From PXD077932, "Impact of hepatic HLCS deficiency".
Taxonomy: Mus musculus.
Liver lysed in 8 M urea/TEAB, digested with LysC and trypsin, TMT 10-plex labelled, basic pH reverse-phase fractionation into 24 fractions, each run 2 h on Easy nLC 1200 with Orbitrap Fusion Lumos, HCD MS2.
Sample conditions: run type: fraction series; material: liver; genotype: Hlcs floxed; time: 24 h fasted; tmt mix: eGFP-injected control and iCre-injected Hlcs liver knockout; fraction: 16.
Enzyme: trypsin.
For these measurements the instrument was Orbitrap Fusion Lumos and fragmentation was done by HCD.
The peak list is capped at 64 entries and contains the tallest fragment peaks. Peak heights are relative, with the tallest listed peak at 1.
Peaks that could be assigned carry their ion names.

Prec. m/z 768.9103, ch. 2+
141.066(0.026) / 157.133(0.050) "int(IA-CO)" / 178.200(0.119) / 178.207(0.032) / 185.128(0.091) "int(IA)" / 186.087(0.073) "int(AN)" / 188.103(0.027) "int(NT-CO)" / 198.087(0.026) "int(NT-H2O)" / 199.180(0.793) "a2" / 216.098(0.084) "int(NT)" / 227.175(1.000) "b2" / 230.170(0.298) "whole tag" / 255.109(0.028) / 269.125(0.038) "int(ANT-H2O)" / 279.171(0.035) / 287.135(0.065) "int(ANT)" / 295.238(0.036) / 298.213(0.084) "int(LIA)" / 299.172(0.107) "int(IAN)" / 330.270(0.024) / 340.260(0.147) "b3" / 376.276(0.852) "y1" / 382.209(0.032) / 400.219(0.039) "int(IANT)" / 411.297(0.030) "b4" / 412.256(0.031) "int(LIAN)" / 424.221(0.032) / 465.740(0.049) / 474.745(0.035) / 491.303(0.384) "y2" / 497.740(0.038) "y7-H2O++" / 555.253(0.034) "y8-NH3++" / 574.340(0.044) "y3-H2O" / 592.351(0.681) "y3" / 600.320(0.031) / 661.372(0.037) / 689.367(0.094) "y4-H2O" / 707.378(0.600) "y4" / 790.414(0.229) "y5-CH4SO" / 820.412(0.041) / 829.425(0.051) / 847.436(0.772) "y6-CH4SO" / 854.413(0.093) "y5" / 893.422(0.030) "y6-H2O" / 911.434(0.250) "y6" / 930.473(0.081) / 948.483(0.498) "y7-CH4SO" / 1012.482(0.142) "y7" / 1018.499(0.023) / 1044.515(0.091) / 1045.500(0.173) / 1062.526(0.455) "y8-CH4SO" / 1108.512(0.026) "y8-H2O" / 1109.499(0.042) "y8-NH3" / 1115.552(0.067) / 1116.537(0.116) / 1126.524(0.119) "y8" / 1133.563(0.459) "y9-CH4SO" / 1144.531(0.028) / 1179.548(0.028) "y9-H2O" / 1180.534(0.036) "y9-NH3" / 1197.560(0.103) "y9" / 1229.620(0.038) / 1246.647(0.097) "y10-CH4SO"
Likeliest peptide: ILIANTGM[+15.9949]DTDK[+229.1629] (99%)
Chemical formula: C62[13C]4H114N15[15N]O23S
Calculated monoisotopic mass: 1535.8068 Da
Mass error: -0.5 ppm
Intensity explained: 88%
Backbone bonds with an ion: 10 of 11
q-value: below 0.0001
From protein: T-complex protein 1 subunit beta (Cct2, P80314)
Residues: 237-248
Taxon: Mus musculus
Residues whose order the peaks leave open: none